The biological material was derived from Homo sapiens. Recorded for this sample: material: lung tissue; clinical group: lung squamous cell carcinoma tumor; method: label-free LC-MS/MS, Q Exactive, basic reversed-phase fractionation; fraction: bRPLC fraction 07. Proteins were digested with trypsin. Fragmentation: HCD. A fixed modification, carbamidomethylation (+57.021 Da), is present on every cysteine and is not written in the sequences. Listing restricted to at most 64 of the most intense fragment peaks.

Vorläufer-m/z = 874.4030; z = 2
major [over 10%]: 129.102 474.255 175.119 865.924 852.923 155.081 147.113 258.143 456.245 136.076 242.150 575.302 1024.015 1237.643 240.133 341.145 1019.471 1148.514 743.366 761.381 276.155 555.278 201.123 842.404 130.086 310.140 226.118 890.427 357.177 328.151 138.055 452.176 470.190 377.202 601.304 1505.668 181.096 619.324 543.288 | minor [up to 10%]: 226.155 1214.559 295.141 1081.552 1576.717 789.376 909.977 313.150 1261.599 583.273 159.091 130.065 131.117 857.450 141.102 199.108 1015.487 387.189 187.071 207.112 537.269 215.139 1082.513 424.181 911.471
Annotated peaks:
* 147.11 = y1 +K
* 276.16 = y2 +E
* 377.20 = y3 +T
* 474.26 = y4 +P
* 575.30 = y5 +T
* 761.38 = y6 +W
* 890.43 = y7 +E
* 1019.47 = y8 +E
* 1148.51 = y9 +E
* 1261.60 = y10 +L
* 1576.72 = y13 +GEE
* 129.10 = y1-H2O
* 130.09 = y1-NH3
* 258.14 = y2-H2O
* 456.25 = y4-H2O
* 743.37 = y6-H2O
* 341.15 = b3-NH3
* 470.19 = b4-NH3
* 583.27 = b5-NH3
* 310.14 = int(PTE-H2O)
* 328.15 = int(PTE)
* 159.09 = W immonium
Peptide: (carb)-KGEELEEEWTPTEK (almost certain, 99%)
Formula: C75H114N18O30
Precursor error: -1.9 ppm
Protein match: Adipocyte enhancer-binding protein 1 (AEBP1, Q8IUX7)
Position in protein: 369-382
Taxon: Homo sapiens
Residues whose order the peaks leave open: G2-E4